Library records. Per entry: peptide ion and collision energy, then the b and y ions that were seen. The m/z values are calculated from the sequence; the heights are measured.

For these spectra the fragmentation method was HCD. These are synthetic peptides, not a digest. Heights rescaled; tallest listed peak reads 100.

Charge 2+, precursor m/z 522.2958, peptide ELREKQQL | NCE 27
132.102	4% <y1>;
243.134	36% <b2>;
260.160	39% <y2>;
388.219	12% <y3>;
392.719	25% <b6++>;
399.235	13% <b3>;
401.233	29% <y6++>;
456.749	100% <b7++>;
457.775	100% <y7++>;
516.314	7% <y4>;
528.278	14% <b4>;
645.357	6% <y5>;
656.373	65% <b5>;
784.431	84% <b6>;
801.458	9% <y6>

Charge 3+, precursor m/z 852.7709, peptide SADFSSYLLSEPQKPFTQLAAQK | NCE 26
147.113	3% <y1>;
159.076	37% <b2>;
274.103	85% <b3>;
275.171	4% <y2>;
346.208	7% <y3>;
417.246	6% <y4>;
421.172	13% <b4>;
502.282	5% <y9++>;
508.204	13% <b5>;
530.330	4% <y5>;
566.330	7% <y10++>;
595.236	4% <b6>;
630.359	1% <y11++>;
658.388	2% <y6>;
678.885	43% <y12++>;
743.407	13% <y13++>;
758.299	5% <b7>;
759.436	4% <y7>;
786.923	55% <y14++>;
843.465	61% <y15++>;
871.383	7% <b8>;
900.007	58% <y16++>;
906.504	2% <y8>;
981.538	44% <y17++>;
984.467	5% <b9>;
1003.557	37% <y9>;
1025.054	65% <y18++>;
1068.570	100% <y19++>;
1071.499	2% <b10>;
1131.652	3% <y10>;
1142.105	33% <y20++>;
1199.618	52% <y21++>;
1235.137	1% <y22++>;
1356.763	15% <y12>;
1485.806	2% <y13>;
1572.838	3% <y14>

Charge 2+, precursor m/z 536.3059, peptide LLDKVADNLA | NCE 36
203.139	37% <y2>;
227.175	52% <b2>;
342.202	18% <b3>;
378.219	5% <b7++>;
470.297	30% <b4>;
569.366	64% <b5>;
640.403	57% <b6>;
730.409	5% <y7>;
755.430	75% <b7>;
845.436	26% <y8>;
869.473	100% <b8>;
958.520	7% <y9>

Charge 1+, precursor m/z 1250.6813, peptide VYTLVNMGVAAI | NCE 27
364.187	32% <b3>;
561.307	27% <y6>;
576.339	33% <b5>;
675.349	66% <y7>;
690.382	59% <b6>;
821.423	100% <b7>;
878.444	76% <b8>;
977.512	90% <b9>;
1048.550	80% <b10>;
1119.587	70% <b11>

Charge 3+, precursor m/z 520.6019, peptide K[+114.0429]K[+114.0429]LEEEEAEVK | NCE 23
147.113	25% <y1>;
246.181	69% <y2>;
299.687	31% <b3++>;
364.208	66% <b4++>;
375.224	14% <y3>;
417.198	17% <y7++>;
428.730	57% <b5++>;
446.261	72% <y4>;
481.719	14% <y8++>;
485.283	27% <b2>;
493.251	54% <b6++>;
538.261	15% <y9++>;
557.772	39% <b7++>;
575.304	99% <y5>;
593.291	17% <b8++>;
598.367	34% <b3>;
657.812	78% <b9++>;
704.346	100% <y6>;
707.346	20% <b10++>;
727.410	36% <b4>;
833.389	92% <y7>;
962.431	21% <y8>

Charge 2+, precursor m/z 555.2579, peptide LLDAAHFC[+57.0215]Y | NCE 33
182.081	12% <y1>;
227.175	35% <b2>;
342.112	12% <y2>;
342.202	11% <b3>;
489.180	9% <y3>;
621.336	4% <b6>;
626.239	41% <y4>;
697.276	15% <y5>;
768.313	21% <y6>;
883.340	100% <y7>;
928.435	2% <b8>;
996.424	34% <y8>

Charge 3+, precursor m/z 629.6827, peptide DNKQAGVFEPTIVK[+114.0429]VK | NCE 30
147.113	6% <y1>;
230.077	3% <b2>;
246.181	5% <y2>;
307.648	1% <b6++>;
357.182	5% <b7++>;
358.172	3% <b3>;
430.717	3% <b8++>;
449.790	100% <y7++>;
486.231	9% <b4>;
488.319	26% <y3>;
495.238	3% <b9++>;
557.268	7% <b5>;
587.388	43% <y4>;
614.289	12% <b6>;
700.472	26% <y5>;
713.358	35% <b7>;
801.519	27% <y6>;
829.485	2% <y14++>;
860.426	14% <b8>;
898.572	97% <y7>;
989.469	16% <b9>;
1027.615	8% <y8>;
1174.683	3% <y9>

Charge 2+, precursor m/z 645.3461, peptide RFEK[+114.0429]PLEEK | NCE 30
147.113	41% <y1>;
276.155	61% <y2>;
304.177	3% <b2>;
405.198	16% <y3>;
433.219	27% <b3>;
443.251	11% <b6++>;
507.772	13% <b7++>;
572.293	18% <b8++>;
615.335	35% <y5>;
675.357	44% <b4>;
772.410	4% <b5>;
857.473	26% <y6>;
885.494	38% <b6>;
1014.537	100% <b7>;
1133.584	4% <y8>;
1143.579	57% <b8>